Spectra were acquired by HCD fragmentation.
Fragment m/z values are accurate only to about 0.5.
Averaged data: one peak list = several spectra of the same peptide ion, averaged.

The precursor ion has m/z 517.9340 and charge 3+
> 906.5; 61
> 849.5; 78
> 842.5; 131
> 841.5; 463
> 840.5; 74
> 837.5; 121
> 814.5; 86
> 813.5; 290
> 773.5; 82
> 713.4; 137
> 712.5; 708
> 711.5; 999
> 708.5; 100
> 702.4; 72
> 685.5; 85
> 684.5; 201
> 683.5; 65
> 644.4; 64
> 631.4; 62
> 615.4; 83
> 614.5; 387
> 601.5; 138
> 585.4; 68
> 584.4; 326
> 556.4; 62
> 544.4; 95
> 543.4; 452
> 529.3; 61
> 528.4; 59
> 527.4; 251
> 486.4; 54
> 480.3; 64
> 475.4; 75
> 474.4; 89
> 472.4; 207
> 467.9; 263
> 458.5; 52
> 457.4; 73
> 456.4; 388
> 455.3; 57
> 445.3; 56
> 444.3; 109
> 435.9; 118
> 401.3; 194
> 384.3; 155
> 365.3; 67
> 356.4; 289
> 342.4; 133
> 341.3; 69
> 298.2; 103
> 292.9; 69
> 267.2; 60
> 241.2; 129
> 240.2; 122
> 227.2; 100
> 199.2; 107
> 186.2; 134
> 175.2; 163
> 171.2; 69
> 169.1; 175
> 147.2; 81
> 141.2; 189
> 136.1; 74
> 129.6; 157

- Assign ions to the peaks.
  171.2 = b3^2, 175.2 = y1, 292.9 = b6^2, 341.3 = b3, 356.4 = y7^2, 384.3 = y3-NH3, 401.3 = y3, 455.3 = y4-NH3, 456.4 = b4, 457.4 = b4 isotope, 472.4 = y4, 527.4 = b5, 528.4 = b5 isotope, 543.4 = y5, 544.4 = y5 isotope, 556.4 = a6, 584.4 = b6, 585.4 = b6 isotope, 614.5 = y6, 615.4 = y6 isotope, 711.5 = y7, 840.5 = y8, 841.5 = b8, 842.5 = b8 isotope

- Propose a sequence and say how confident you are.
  {"RLADAGQEPAAAPER": "99%"}